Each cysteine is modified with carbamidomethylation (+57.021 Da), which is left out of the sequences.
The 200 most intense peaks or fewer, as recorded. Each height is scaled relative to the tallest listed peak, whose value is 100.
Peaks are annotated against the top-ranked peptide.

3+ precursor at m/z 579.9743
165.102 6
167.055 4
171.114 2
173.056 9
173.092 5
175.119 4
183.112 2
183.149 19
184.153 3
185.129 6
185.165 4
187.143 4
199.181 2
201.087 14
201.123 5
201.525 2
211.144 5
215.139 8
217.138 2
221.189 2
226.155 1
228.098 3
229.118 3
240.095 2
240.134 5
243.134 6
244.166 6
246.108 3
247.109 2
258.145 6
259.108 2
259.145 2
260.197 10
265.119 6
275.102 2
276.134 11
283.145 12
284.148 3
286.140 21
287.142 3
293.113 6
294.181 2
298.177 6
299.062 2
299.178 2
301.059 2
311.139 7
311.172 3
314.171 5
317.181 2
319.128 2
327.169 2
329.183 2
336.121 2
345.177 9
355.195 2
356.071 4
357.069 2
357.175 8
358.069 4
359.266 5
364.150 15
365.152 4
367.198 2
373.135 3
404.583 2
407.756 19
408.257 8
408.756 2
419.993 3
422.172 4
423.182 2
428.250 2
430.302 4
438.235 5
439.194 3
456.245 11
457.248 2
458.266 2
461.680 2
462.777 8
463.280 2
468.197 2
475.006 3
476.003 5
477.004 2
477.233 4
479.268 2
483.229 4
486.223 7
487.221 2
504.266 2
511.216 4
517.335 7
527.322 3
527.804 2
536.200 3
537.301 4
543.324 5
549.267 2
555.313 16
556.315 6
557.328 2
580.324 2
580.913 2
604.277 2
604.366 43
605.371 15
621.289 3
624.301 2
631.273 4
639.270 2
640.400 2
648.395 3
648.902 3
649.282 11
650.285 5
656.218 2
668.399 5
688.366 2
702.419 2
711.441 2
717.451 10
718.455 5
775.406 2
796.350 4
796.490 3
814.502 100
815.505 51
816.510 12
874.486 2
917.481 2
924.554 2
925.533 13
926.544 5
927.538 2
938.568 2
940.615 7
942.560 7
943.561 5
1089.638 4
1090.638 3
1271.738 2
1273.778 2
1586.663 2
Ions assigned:
814.502: y8
815.505: y8 M+1
604.366: y6
286.140: b3
407.756: y8++
183.149: int PI-CO
555.313: int PISSAV
364.150: int AEY
605.371: y6 M+1
201.087: int AE
925.533: y9-NH3
283.145: int YF-CO
816.510: y8 M+2
649.282: b6
456.245: int PISSA
276.134: int FQ
260.197: y2
717.451: y7
345.177: int SSAV
173.056: b2
357.175: b4
408.257: y8++ M+1
462.777: y9-H2O++
517.335: y5
942.560: y9
486.223: b5
311.139: int YF
265.119: int EY-CO
185.129: int IA
298.177: int PIS
258.145: a3
293.113: int EY
556.315: int PISSAV M+1
926.544: y9-NH3 M+1
201.123: int IS
650.285: b6 M+1
359.266: y3
211.144: int PI
943.561: y9 M+1
718.455: y7 M+1
314.171: int IAE
173.092: int AE-CO
511.216: int AEYF
430.302: y4
1089.638: y10
477.233: int IAEY
631.273: b6-H2O
796.350: b7
365.152: int AEY M+1
796.490: y8-H2O
184.153: int PI-CO M+1
284.148: int YF-CO M+1
229.118: int DI
621.289: a6
439.194: int YFQ
246.108: int SSA
1090.638: y10 M+1
287.142: b3 M+1
228.098: int SSA-H2O
463.280: y9-H2O++ M+1
924.554: y9-H2O
457.248: int PISSA M+1
329.183: a4
183.112: int IS-H2O
487.221: b5 M+1
171.114: int AV
275.102: int EY-H2O
299.178: int PIS M+1
408.756: y8++ M+2
Possible peptides:
1. GDIAEYFQPISSAVLK [0.99]
Chemical formula: C80H124N18O25 | Precursor mass error: +1.5 ppm | Matched intensity: 75% | Bond coverage: 13 of 15 | Protein match: D-3-phosphoglycerate dehydrogenase (serA, O67741) | Precursor neutral mass: 1736.901 Da

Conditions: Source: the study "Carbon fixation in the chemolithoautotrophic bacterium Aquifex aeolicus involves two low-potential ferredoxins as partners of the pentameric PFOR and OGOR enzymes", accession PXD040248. The material is from Aquifex aeolicus. Sample conditions: strain: VF5; material: cells; medium: SME mineral medium with H2/CO2 and thiosulfate; time: late exponential phase; extract: soluble fraction. Cleaved with trypsin. Fragment spectra were generated by HCD and measured on Q Exactive.